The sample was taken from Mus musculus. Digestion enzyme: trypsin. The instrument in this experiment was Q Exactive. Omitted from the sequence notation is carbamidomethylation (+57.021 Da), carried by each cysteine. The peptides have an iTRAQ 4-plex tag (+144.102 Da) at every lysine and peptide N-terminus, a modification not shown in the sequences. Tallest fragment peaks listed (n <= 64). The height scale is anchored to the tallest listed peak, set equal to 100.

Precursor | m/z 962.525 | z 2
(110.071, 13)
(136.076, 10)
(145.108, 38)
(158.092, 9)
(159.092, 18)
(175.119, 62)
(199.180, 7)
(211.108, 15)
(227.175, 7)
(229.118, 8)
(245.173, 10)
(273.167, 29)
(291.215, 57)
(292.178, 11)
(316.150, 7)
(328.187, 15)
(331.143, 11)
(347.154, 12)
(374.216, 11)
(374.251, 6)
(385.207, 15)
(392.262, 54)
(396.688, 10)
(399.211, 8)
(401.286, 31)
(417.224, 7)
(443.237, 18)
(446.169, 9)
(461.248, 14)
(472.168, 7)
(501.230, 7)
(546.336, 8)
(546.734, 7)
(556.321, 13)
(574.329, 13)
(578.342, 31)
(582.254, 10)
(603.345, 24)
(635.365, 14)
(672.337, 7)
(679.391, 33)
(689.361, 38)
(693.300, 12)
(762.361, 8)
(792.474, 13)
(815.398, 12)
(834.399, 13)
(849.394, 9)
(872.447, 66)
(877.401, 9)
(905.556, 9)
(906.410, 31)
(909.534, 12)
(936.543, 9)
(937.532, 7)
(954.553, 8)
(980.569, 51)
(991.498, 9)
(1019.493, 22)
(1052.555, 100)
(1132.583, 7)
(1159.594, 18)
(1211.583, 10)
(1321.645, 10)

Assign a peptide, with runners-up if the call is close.
QTSLDCGILITWTK (very strong, 99%)

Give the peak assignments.
y1 at 291.215; y2 at 392.262; y3 at 578.342; y4 at 679.391; y5 at 792.474; y6 at 905.556; b1 at 273.167; b2 at 374.216; b3 at 461.248; b4 at 574.329; b5 at 689.361; b6 at 849.394; b7 at 906.410; b8 at 1019.493; b9 at 1132.583; y2-H2O at 374.251; b3-H2O at 443.237; b4-H2O at 556.321; b5-NH3 at 672.337; a1 at 245.173; a4 at 546.336; a8 at 991.498; int(SLD) at 316.150; int(CGI) at 331.143; int(LDCG) at 446.169; W immonium at 159.092; tag ion at 145.108

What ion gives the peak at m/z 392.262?
m/z: 392.262 | Ion: y2 | Description: the last 2 residues (TK), charge 1+

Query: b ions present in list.
b1, b2, b3, b4, b5, b6, b7, b8 and b9.

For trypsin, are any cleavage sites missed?
It has none.

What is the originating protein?
Hexokinase-1 (Hk1, P17710), residues 664 to 677.